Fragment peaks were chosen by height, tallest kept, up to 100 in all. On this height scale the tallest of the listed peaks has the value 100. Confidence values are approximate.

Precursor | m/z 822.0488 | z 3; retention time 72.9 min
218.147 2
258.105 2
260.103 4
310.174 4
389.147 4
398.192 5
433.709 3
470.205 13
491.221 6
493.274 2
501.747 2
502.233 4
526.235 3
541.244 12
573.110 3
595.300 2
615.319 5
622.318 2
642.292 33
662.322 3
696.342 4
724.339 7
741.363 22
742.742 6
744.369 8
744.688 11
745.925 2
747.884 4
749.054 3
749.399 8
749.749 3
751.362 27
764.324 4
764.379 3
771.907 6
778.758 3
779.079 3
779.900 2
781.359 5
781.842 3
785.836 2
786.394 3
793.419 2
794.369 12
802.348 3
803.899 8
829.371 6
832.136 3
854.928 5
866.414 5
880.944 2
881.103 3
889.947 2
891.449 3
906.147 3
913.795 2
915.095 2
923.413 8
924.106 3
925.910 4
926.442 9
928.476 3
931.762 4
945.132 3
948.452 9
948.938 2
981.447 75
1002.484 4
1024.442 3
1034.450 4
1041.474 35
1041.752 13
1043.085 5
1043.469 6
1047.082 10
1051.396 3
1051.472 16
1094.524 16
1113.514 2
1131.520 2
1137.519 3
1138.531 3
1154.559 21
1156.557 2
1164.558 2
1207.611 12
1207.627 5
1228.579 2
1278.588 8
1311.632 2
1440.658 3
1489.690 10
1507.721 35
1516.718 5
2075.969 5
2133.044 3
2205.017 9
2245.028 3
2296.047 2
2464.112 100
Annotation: y_2 (218.147); y_4 (493.274); y_5 (622.318); y_7 (794.369); y_8 (923.413); y_9 (1051.472); y_9++ (526.235); y_10 (1164.558); y_11 (1311.632); y_17 (2075.969); y_18 (2205.017); b_2 (260.103); b_3 (389.147); b_4 (502.233); b_5 (615.319); b_8 (1002.484); y_9-NH3 (1034.450); precursor (2464.112)
Candidates:
* MQELIC(cam)NIEFLQEGDEFQAK, carrying a sodium ion in place of a proton (+21.982 Da) at an undetermined site (confidence 40%)
* another sequence or form (confidence 60%)
Observed mass: 2463.125 Da

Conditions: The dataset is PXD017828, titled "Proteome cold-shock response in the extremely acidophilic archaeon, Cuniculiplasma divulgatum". The material is from Cuniculiplasma divulgatum. The sample: strain: S5 (JCM 30642T); material: cells; medium: modified DSMZ medium 88. The digesting enzyme was trypsin.